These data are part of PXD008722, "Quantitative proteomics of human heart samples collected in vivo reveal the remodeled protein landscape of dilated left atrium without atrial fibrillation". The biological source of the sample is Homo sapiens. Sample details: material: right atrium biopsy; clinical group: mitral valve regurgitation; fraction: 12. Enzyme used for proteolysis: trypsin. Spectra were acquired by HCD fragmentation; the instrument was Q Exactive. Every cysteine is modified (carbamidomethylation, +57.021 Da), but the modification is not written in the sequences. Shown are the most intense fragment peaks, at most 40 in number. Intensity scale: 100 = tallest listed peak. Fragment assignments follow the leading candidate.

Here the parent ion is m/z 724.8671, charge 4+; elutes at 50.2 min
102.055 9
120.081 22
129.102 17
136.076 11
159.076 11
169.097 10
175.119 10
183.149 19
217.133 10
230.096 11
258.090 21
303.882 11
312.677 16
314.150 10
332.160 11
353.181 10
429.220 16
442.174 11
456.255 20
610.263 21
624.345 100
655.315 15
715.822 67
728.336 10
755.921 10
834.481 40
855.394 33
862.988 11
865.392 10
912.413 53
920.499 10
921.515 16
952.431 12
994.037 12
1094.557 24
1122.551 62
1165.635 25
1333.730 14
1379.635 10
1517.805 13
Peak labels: {"y1": 175.119, "y4": 456.255, "y6": 624.345, "y6++": 312.677, "y8": 834.481, "y9": 921.515, "y11": 1165.635, "y13": 1333.730, "y15": 1517.805, "b5": 429.220, "b7": 655.315, "b9": 855.394, "b10": 912.413, "b12": 1122.551, "b14": 1379.635, "a12": 1094.557, "internal AP": 169.097, "internal PC-CO": 230.096, "internal PC": 258.090, "internal PFS-H2O": 314.150, "internal PFS": 332.160, "internal PSPA": 353.181, "internal PCPS": 442.174, "internal PCPSPA": 610.263, "immonium E": 102.055, "immonium F": 120.081}
Assignment: RGSGAPEAEGPLPCPSPAPFSPLPAPSPR, probable, 90%
Share of listed intensity explained: 73%
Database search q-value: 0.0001
Order not fixed by the main ion series: R1-A5, P6-E7, A8-E9, P11-L12, P13-C14, P15-S16, P17-A18, P19-F20, P22-L23, P24-A25, P26-P28